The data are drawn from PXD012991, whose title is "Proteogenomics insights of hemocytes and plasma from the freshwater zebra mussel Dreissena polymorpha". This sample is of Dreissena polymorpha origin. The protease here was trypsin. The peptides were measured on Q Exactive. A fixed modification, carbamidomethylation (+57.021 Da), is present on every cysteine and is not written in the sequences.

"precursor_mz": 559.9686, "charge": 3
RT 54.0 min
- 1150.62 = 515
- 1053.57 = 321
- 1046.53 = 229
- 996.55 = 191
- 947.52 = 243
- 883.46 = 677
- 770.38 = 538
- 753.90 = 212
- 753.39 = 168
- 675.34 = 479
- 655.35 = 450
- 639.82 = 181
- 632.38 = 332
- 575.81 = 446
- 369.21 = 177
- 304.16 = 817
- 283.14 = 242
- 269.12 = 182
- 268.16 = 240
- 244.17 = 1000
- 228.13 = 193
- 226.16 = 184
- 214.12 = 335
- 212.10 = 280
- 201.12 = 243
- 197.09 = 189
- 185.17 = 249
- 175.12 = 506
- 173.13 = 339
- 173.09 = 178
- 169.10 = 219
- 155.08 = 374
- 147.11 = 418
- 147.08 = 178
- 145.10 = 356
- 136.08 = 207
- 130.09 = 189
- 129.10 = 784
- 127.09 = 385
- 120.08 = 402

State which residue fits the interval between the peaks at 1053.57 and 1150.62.
The match is proline (P): gap 97.05, residue mass 97.05.

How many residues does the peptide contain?
The peptide has 15 residues.

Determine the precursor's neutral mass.
1676.884 Da, calculated as (m/z − 1.00728) × 3.

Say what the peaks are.
175.12 [y1 +R], 304.16 [y2 +E], 655.35 [y5 +THL], 770.38 [y6 +D], 883.46 [y7 +I], 996.55 [y8 +I], 1053.57 [y9 +G], 1150.62 [y10 +P], 575.81 [y10++], 214.12 [b2 +VN], 197.09 [b2-NH3], 283.14 [b3-H2O], 268.16 [internal PGI], 269.12 [internal NPG]

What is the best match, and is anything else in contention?
VNSINPGIIDTHLER
Estimated confidence: very high
Could also be: nothing close

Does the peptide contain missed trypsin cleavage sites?
No.

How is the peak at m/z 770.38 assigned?
m/z 770.38: y6, the last 6 residues (DTHLER), charge 1+.

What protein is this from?
Uncharacterized protein (DPMN_146427, A0A9D4FAA5), residues 182 to 196.

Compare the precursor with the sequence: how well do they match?
The calculated value is m/z 559.9688, and the resulting error is -0.4 ppm.